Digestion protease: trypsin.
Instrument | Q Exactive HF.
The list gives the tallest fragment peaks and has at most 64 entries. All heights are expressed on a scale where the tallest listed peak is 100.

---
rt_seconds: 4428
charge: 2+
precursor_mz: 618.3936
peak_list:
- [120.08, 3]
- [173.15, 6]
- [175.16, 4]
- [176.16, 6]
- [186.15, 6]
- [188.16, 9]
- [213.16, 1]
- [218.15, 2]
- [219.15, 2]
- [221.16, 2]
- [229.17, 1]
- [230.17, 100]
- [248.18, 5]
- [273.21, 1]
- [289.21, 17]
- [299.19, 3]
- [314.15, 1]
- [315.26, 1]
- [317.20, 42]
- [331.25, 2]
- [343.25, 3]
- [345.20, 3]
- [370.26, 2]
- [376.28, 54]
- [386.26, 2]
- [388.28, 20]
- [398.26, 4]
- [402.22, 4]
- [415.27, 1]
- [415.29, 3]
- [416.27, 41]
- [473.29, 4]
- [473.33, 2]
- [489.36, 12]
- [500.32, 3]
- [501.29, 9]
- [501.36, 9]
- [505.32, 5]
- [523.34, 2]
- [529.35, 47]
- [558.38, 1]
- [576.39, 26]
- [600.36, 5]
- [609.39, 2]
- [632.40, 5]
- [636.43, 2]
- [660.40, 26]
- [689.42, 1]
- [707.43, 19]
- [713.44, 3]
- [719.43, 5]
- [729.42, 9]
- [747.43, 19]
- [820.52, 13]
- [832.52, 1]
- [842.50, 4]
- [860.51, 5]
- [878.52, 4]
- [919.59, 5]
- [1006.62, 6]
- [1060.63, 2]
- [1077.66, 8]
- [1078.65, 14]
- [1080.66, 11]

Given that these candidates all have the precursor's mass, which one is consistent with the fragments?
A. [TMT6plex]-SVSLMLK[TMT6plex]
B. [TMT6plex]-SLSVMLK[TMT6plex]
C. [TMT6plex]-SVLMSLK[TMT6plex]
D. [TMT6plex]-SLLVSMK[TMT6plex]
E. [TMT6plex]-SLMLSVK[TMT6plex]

Candidate C, [TMT6plex]-SVLMSLK[TMT6plex].

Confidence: confident, 99%
Ions assigned: [(376.28, "y1"), (489.36, "y2"), (576.39, "y3"), (707.43, "y4"), (820.52, "y5"), (919.59, "y6"), (317.20, "b1"), (416.27, "b2"), (529.35, "b3"), (660.40, "b4"), (747.43, "b5"), (860.51, "b6"), (558.38, "y3-H2O"), (689.42, "y4-H2O"), (398.26, "b2-H2O"), (729.42, "b5-H2O"), (842.50, "b6-H2O"), (289.21, "a1"), (388.28, "a2"), (501.36, "a3"), (632.40, "a4"), (719.43, "a5"), (832.52, "a6"), (609.39, "precursor-H2O^2+"), (213.16, "VL internal"), (230.17, "cleaved tag")]